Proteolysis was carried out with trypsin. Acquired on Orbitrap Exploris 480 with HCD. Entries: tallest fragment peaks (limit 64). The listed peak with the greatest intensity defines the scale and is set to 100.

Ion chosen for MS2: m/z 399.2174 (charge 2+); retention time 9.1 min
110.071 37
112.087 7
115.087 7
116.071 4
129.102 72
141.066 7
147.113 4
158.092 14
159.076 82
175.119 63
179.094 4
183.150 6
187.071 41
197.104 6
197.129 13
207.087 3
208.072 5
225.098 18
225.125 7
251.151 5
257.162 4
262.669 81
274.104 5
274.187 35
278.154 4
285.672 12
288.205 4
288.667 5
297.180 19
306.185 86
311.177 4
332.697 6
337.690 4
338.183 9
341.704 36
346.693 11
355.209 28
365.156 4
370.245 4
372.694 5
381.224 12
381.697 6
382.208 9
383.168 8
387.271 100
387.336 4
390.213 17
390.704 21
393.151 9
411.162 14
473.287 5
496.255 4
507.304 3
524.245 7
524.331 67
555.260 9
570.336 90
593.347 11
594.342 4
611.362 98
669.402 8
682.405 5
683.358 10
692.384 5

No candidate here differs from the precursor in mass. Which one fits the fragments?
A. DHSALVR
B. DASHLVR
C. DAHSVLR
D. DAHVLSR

B, which is DASHLVR. Count the b and y ions that match: 7 for A, 13 for B, 9 for C and 6 for D.

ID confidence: very high, 99%
Labelled peaks:
175.12,y1
274.19,y2
387.27,y3
524.33,y4
262.67,y4(2+)
611.36,y5
306.19,y5(2+)
682.41,y6
341.70,y6(2+)
187.07,b2
274.10,b3
411.16,b4
524.25,b5
158.09,y1-NH3
257.16,y2-NH3
370.25,y3-NH3
507.30,y4-NH3
593.35,y5-H2O
297.18,y5-H2O(2+)
332.70,y6-H2O(2+)
393.15,b4-H2O
159.08,a2
383.17,a4
496.26,a5
390.21,precursor-H2O(2+)
390.70,precursor-NH3(2+)
197.10,int(SH-CO)
207.09,int(SH-H2O)
225.10,int(SH)
251.15,int(HL)
338.18,int(SHL)
110.07,imm H
112.09,imm R-NH3